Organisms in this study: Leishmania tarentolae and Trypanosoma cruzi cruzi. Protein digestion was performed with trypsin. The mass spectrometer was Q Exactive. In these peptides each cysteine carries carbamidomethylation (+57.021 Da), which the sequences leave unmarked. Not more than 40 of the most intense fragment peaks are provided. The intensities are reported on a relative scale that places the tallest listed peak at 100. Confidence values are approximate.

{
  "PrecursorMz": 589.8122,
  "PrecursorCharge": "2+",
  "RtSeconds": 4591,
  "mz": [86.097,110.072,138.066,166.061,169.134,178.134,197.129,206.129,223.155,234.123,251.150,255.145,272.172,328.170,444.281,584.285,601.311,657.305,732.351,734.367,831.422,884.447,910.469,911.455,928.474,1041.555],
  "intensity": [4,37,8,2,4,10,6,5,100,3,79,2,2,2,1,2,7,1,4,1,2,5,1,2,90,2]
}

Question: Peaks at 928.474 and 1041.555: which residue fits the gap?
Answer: The spacing comes out at 113.081. That corresponds to leucine or isoleucine (L/I), residue mass 113.084.

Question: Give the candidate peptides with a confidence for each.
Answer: HLPVMPMTPR (firm, 99%)

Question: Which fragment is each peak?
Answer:
86.097: immonium L/I
110.072: immonium H
169.134: int PV-CO
197.129: int PV
223.155: a2
251.150: b2
255.145: y2-NH3
272.172: y2
328.170: int PVM
584.285: y5-NH3
601.311: y5
657.305: int PVMPMT
732.351: y6
831.422: y7
910.469: y8-H2O
911.455: y8-NH3
928.474: y8
1041.555: y9

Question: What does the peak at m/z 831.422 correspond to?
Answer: m/z 831.422: y7, the last 7 residues (VMPMTPR), charge 1+.

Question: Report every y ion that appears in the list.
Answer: y2, y5, y6, y7, y8 and y9.

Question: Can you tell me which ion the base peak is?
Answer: mz=223.155; ion=a2; description=the first 2 residues (HL), charge 1+, minus CO